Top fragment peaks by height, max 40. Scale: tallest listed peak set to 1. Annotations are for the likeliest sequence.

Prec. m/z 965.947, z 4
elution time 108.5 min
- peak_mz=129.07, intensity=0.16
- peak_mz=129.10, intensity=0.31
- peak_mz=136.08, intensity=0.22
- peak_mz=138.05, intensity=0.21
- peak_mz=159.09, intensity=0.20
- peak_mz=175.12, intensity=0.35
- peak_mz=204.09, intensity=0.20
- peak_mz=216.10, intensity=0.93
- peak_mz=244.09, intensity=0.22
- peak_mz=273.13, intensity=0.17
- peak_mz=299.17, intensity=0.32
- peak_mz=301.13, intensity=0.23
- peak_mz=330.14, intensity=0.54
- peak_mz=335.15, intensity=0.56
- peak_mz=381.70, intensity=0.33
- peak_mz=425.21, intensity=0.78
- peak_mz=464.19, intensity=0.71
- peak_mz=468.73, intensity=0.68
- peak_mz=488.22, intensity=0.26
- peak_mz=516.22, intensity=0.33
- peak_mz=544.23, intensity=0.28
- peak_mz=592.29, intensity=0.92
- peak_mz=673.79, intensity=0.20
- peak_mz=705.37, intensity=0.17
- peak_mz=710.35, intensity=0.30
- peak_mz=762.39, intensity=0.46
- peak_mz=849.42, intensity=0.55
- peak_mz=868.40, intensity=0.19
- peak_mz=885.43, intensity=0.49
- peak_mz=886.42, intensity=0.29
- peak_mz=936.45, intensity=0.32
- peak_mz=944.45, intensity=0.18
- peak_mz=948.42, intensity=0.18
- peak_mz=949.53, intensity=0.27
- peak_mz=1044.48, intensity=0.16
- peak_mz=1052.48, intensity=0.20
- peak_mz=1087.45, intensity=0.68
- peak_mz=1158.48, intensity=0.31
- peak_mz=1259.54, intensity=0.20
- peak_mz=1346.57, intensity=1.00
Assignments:
175.12 y1
335.15 y2
464.19 y3
592.29 y4
705.37 y5
762.39 y6
381.70 y6++
849.42 y7
425.21 y7++
936.45 y8
468.73 y8++
1087.45 y9
544.23 y9++
1158.48 y10
1259.54 y11
1346.57 y12
673.79 y12++
216.10 b2
330.14 b3
516.22 b4
885.43 b7
1052.48 b17++
868.40 b7-NH3
488.22 a4
244.09 NE internal
273.13 NW-CO internal
299.17 INA internal
301.13 NW internal
136.08 immonium Y
159.09 immonium W
Rank 1: TNNWVNRPPTLM(+15.99)EQYNEINAISTAC(+47.98)SSGLKEC(+57.02)R (prob. 75%) / TNNWVNRPP(+15.99)TLMEQYNEINAISTAC(+47.98)SSGLKEC(+57.02)R (prob. 5%) / TNNWVNRP(+15.99)PTLMEQYNEINAISTAC(+47.98)SSGLKEC(+57.02)R (prob. 5%)
Protein match: Aminopeptidase N (Anpep, P97449)
Species: Mus musculus

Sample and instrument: The sample originates from Mus musculus. Cleaved with trypsin.